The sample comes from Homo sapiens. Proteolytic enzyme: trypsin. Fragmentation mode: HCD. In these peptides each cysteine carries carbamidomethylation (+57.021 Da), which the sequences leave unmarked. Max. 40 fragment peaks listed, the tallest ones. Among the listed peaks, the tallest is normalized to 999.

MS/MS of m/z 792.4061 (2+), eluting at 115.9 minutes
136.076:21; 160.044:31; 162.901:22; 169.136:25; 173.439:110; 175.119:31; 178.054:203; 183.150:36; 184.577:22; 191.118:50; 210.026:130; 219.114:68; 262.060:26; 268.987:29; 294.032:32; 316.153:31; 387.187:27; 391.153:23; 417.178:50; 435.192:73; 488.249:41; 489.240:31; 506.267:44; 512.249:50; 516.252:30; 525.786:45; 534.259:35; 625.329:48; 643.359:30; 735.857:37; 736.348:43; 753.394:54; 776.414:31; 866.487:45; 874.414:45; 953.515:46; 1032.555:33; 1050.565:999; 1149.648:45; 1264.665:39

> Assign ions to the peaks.
  175.119 y1
  512.249 y4
  625.329 y5
  753.394 y6
  866.487 y7
  953.515 y8
  1050.565 y9
  525.786 y9^2
  1149.648 y10
  1264.665 y11
  219.114 b2
  435.192 b4
  534.259 b5
  1032.555 y9-18
  417.178 b4-18
  516.252 b5-18
  191.118 a2
  506.267 a5
  316.153 int. TDV
  136.076 immonium Y

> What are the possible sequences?
AFTDVPSIQIYSSR (secure)